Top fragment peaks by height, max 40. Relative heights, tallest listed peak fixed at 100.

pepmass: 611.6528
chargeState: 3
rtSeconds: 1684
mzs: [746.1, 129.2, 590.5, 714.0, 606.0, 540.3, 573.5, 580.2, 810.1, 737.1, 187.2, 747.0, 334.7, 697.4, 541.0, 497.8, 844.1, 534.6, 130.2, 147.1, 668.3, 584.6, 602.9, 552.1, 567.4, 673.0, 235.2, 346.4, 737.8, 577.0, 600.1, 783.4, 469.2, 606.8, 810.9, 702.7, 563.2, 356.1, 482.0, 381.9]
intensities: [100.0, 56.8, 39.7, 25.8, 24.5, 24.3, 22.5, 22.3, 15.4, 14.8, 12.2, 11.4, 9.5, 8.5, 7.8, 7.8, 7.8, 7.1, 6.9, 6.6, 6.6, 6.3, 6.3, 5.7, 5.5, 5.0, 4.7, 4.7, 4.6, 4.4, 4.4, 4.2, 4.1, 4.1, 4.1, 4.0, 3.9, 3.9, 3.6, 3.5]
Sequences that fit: {"DVKPHNVM[Oxidation]IDHQQKK": "99%"}
Precursor mass error: +0.1 ppm
Matched intensity: 61%
Cleavages seen: 9 of 14
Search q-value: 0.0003
From protein: Casein kinase II subunit alpha' (Csnk2a2, O54833)
Position in protein: 157-171
Protein's organism: Mus musculus
Explained peaks:
129.2,y1-H2O
147.1,y1
187.2,a2
334.7,y5^2
346.4,b6^2
469.2,b8^2
540.3,y13^3
573.5,y14^3
606.0,prec-H2O^3
668.3,y5
697.4,y11^2
737.1,y12-H2O^2
746.1,y12^2
783.4,y6
810.1,y13^2
844.1,b14^2

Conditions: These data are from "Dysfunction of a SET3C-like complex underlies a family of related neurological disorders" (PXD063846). The sample was prepared from Mus musculus. The digesting enzyme was trypsin. Fragmented by HCD. Expect fragment mass errors of up to 0.5 m/z.